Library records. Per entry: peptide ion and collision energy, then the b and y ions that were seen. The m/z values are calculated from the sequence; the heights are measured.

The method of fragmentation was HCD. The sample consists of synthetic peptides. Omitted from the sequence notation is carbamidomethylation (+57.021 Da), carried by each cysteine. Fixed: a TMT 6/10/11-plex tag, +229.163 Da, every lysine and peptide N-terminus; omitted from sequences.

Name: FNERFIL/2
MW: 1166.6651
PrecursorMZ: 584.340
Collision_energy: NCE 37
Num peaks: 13
132.102 10 y1
245.186 12 y2
377.239 23 b1
388.716 100 b4++
462.250 33 b5++
491.282 26 b2
518.792 26 b6++
548.355 23 y4
620.324 30 b3
677.398 2 y5
776.425 3 b4
791.441 13 y6
923.494 4 b5

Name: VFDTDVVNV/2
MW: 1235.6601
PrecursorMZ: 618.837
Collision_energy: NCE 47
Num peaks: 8
118.086 3 y1
232.129 7 y2
329.239 35 b1
476.307 14 b2
591.334 38 b3
692.382 8 b4
807.409 100 b5
906.477 4 b6

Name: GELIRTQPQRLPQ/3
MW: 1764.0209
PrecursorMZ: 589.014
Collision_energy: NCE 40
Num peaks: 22
147.076 28 y1
244.129 81 y2
287.192 6 b1
357.213 9 y3
369.716 6 y6++
399.755 25 b5++
416.234 62 b2
450.279 16 b6++
513.314 9 y4
514.309 100 b7++
529.318 97 b3
562.320 6 y9++
562.835 9 b8++
618.862 12 y10++
626.864 34 b9++
641.373 12 y5
642.402 38 b4
675.404 19 y11++
704.915 3 b10++
738.426 72 y6
866.484 9 y7
967.532 22 y8

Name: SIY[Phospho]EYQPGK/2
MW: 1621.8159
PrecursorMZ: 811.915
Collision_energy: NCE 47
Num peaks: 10
317.202 97 b1
376.276 37 y1
430.286 50 b2
433.297 21 y2
530.350 100 y3
658.409 6 y4
673.316 31 b3
802.359 28 b4
950.514 5 y6
965.422 5 b5

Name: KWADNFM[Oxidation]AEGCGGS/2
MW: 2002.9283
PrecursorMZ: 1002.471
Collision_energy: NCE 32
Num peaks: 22
106.050 2 y1
220.093 2 y3
380.123 34 y4
437.145 25 y5
566.188 16 y6
587.428 55 b1
637.225 19 y7
684.363 100 b7++
719.881 60 b8++
773.507 20 b2
784.260 4 y8
784.403 99 b9++
812.913 40 b10++
892.929 24 b11++
921.439 21 b12++
949.950 22 b13++
959.571 76 b4
1073.614 30 b5
1220.683 36 b6
1367.718 17 b7
1438.755 7 b8
1567.798 7 b9

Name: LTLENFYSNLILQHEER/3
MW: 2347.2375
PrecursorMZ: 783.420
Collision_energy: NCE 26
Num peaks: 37
175.119 11 y1
285.635 5 y4++
304.162 22 y2
343.254 5 b1
349.664 4 y5++
406.206 17 y6++
433.204 16 y3
444.302 4 b2
462.749 17 y7++
519.291 9 y8++
557.386 9 b3
570.263 41 y4
576.312 12 y9++
619.828 18 y10++
686.429 16 b4
698.322 50 y5
701.360 12 y11++
774.894 5 y12++
800.472 57 b5
811.406 100 y6
831.915 3 y13++
924.490 69 y7
947.540 67 b6
958.528 5 b14++
1003.503 2 y16++
1023.049 15 b15++
1037.574 14 y8
1087.570 8 b16++
1110.603 18 b7
1151.617 15 y9
1197.635 9 b8
1238.649 30 y10
1311.678 16 b9
1401.712 6 y11
1424.762 11 b10
1537.846 4 b11
1650.930 1 b12

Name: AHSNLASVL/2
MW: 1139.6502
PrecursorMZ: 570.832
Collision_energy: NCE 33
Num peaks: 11
132.102 2 y1
231.170 9 y2
320.174 79 b4++
376.716 100 b5++
412.235 60 b6++
455.751 43 b7++
525.298 4 b3
639.341 13 b4
752.425 11 b5
823.462 15 b6
910.494 9 b7

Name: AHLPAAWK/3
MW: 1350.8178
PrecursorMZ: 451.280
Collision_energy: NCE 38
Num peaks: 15
219.637 11 b2++
276.179 11 b3++
281.681 1 y2++
301.207 40 b1
324.705 8 b4++
360.224 7 b5++
376.276 48 y1
401.245 2 y5++
438.266 100 b2
551.350 32 b3
562.355 27 y2
633.392 21 y3
704.429 13 y4
719.440 1 b5
801.482 4 y5